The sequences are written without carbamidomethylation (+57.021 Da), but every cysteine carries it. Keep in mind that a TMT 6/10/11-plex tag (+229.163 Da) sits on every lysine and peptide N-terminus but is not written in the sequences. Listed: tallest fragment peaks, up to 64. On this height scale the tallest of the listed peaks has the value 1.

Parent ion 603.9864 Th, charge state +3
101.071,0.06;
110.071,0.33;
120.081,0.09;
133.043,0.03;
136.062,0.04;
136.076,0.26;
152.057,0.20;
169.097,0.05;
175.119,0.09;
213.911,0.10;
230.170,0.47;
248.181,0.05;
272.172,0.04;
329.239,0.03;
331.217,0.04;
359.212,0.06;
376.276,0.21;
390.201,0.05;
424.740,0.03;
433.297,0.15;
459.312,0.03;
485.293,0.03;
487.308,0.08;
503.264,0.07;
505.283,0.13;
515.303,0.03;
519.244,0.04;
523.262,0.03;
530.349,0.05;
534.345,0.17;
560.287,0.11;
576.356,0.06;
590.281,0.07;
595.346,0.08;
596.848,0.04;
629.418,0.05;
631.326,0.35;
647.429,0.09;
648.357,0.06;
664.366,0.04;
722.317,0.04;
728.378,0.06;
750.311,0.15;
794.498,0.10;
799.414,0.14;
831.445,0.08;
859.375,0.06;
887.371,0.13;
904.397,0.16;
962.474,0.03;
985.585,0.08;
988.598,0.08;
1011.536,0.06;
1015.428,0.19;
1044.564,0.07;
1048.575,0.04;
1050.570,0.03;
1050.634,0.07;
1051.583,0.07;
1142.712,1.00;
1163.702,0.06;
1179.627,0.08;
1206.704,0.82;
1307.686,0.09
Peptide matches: {"GTDGAPAYSIYGRPR": 0.99}
Mods: only the fixed ones | Elemental formula: C77[13C]4H125N22[15N]O24 | Matched intensity: 26% | Bond coverage: 10 of 14 | Observed mass: 1808.937 Da | Residues whose order the peaks leave open: G1-D3, S9-I10, G12-R13
Explained peaks:
- intact tag, 230.170
- b5, 631.326
- imm. Y, 136.076
- b7, 799.414
- b4, 560.287
- y12, 1307.686
- y1, 175.119
- y7-NH3, 831.445
- y10, 1179.627
- b3, 503.264
- b6, 728.378
- y8, 1011.536
- y5, 648.357
- y2, 272.172
- y7^2, 424.740
- b8, 962.474
- y4, 485.293

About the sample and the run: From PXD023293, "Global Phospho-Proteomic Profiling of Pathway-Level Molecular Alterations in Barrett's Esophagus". organism=Homo sapiens. Conditions of this sample: material: esophageal biopsy; multiplexed: Barrett's esophagus, paired adjacent normal and non-Barrett's control biopsies. enzyme=trypsin. Instrument = Q Exactive HF-X. Multiply charged fragments may be listed at their singly charged m/z, since the data were charge-deconvoluted.